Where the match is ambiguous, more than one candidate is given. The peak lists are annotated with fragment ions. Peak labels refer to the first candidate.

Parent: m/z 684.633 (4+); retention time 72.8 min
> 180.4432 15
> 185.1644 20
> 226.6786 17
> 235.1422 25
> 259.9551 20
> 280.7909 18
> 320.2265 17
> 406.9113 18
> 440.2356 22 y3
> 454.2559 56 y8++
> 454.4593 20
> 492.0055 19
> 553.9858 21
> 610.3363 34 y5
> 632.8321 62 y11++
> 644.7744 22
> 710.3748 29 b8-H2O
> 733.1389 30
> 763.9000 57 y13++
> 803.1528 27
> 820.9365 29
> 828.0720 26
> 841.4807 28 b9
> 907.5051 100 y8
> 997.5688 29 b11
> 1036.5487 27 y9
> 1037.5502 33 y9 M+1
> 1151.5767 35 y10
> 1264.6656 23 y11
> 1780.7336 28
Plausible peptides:
1. LATQIGSGLVGVLYVLDEPSIGLHQR - fairly confident
PTMs: none
Chemical formula: C123H203N33O37
Bonds covered: 9 of 25
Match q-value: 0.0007
From protein: UvrABC system protein A (uvrA, A0QYW4)
Species: Mycolicibacterium smegmatis
Precursor neutral mass: 2734.503 Da
Residues the ladder does not order: L1-L9, V10-G11, V12-L13, Y14-V15, P19-I21, G22-L23, H24-R26

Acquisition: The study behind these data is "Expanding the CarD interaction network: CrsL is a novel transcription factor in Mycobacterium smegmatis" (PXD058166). The sample material stems from Mycolicibacterium smegmatis. Experimental condition: material: cells; genotype: wild type (untagged); time: exponential phase (6 h); medium: Middlebrook 7H9 with 0.2% glycerol and 0.05% Tween 80; extract: anti-FLAG immunoprecipitation eluate. The digesting enzyme was trypsin. The instrument in this experiment was Orbitrap Fusion Lumos; ions were fragmented by HCD.